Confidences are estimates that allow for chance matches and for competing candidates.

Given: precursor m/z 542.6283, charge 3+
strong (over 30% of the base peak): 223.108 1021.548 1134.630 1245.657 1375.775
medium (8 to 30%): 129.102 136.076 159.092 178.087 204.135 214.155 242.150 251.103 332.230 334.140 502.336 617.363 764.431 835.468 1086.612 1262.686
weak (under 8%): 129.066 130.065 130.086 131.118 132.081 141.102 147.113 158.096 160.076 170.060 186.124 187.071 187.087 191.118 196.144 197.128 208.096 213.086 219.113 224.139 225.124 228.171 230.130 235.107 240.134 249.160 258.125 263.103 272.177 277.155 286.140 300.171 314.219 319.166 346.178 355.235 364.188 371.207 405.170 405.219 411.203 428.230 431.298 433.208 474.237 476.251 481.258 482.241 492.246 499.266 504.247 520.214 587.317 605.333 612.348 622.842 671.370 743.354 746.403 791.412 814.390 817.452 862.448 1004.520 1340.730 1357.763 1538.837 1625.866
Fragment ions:
m/z 129.102: y1-18
m/z 130.086: y1-17
m/z 136.076: immonium Y
m/z 147.113: y1
m/z 159.092: immonium W
m/z 186.124: y2-18
m/z 187.071: DA internal
m/z 191.118: AF-28 internal
m/z 204.135: y2
m/z 214.155: IQ-28 internal
m/z 219.113: AF internal
m/z 223.108: a2
m/z 228.171: VK internal
m/z 230.130: WA-28 internal
m/z 235.107: FD-28 internal
m/z 242.150: IQ internal
m/z 249.160: YI-28 internal
m/z 251.103: b2
m/z 258.125: WA internal
m/z 263.103: FD internal
m/z 272.177: LW-28 internal
m/z 277.155: YI internal
m/z 286.140: DAV internal
m/z 300.171: LW internal
m/z 314.219: y3-18
m/z 332.230: y3
m/z 334.140: AFD internal
m/z 346.178: b3-18
m/z 355.235: IQL internal
m/z 364.188: b3
m/z 371.207: LWA internal
m/z 428.230: QLW internal
m/z 431.298: y4
m/z 433.208: FDAV internal
m/z 474.237: b4-18
m/z 492.246: b4
m/z 499.266: QLWA internal
m/z 502.336: y5
m/z 587.317: b5-18
m/z 605.333: b5
m/z 617.363: y6
m/z 622.842: y11-18^2
m/z 764.431: y7
m/z 791.412: b6
m/z 817.452: y8-18
m/z 835.468: y8
m/z 862.448: b7
m/z 1004.520: y9-17
m/z 1021.548: y9
m/z 1134.630: y10
m/z 1245.657: y11-17
m/z 1262.686: y11
m/z 1357.763: y12-18
m/z 1375.775: y12
m/z 1538.837: y13
m/z 1625.866: precursor
Possible peptides:
1. SYIQLWAFDAVKGK: almost certain, 99%
Modifications: none
Precursor error: +1.1 ppm
Matched intensity: 86%
Bond coverage: 13 of 13
Order not fixed by the main ion series: none

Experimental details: For digestion, trypsin was used. Acquisition instrument: Q Exactive.